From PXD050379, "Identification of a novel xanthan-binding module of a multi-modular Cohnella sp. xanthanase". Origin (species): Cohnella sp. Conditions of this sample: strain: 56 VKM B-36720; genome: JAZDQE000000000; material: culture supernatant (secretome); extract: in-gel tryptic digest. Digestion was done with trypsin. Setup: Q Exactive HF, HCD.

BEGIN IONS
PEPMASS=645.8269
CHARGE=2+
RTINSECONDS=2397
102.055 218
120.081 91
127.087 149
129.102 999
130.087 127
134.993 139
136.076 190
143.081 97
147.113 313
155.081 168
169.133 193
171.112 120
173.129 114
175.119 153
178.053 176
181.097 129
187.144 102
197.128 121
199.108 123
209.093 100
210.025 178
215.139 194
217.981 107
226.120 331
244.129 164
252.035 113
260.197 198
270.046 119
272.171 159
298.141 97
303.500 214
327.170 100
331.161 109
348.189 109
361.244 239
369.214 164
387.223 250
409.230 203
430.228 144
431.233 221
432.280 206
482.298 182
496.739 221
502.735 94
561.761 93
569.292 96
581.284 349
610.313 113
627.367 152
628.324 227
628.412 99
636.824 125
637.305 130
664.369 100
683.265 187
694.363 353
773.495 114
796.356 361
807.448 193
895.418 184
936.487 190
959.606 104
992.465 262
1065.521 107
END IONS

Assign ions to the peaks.
y1 at 175.12 | y2 at 272.17 | y3 at 409.23 | y5 at 581.28 | y6 at 694.36 | y7 at 807.45 | y8 at 936.49 | y9 at 1065.52 | b2 at 155.08 | b3 at 226.12 | a2 at 127.09 | p-H2O 2+ at 636.82 | p-NH3 2+ at 637.31 | int(PAE) at 298.14 | immonium E at 102.06

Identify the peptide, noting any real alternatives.
GPAEEILGDHPR
Reliability: 99%
Not ruled out: nothing close

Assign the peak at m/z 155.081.
For m/z 155.081, the assignment is b2: the first 2 residues (GP), charge 1+.